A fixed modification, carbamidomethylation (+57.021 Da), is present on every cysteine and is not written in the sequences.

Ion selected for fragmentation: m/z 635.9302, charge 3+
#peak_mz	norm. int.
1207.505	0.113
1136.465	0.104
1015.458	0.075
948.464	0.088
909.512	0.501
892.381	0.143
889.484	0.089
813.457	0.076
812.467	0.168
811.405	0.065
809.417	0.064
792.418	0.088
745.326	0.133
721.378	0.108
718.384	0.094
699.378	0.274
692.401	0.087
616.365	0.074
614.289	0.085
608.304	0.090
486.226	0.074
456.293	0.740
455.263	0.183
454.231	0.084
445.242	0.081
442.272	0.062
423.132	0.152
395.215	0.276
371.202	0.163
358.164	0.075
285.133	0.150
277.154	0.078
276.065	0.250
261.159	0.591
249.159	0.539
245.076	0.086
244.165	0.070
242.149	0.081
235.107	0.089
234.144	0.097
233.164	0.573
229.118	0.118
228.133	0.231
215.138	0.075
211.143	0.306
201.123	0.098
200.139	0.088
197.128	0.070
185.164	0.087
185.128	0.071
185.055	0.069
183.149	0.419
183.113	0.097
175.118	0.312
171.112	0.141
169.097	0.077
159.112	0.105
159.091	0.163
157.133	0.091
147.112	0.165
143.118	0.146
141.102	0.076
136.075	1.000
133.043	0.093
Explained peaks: 133.04 Imm-C(cam) | 136.08 Imm-Y | 147.11 y1 | 234.14 y2 | 235.11 y4-NH3^2+ | 249.16 a2 | 277.15 b2 | 371.20 y3 | 423.13 internal CDF | 486.23 y4 | 614.29 y5 | 745.33 y6 | 1136.47 y9 | 1207.51 y10
Proposed sequence: YICDFADEFMQDHSK
Confidence: confident
Error: -1.1 ppm
Share of listed intensity explained: 26%
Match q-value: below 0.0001
Source protein: Phosphoglycerate dehydrogenase (PANT1444_LOCUS9812, A0A7S0ELT1)
Precursor neutral mass: 1904.769 Da

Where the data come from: The sample material stems from Phaeocystis antarctica. Protein digestion was performed with trypsin. Instrument used: Q Exactive.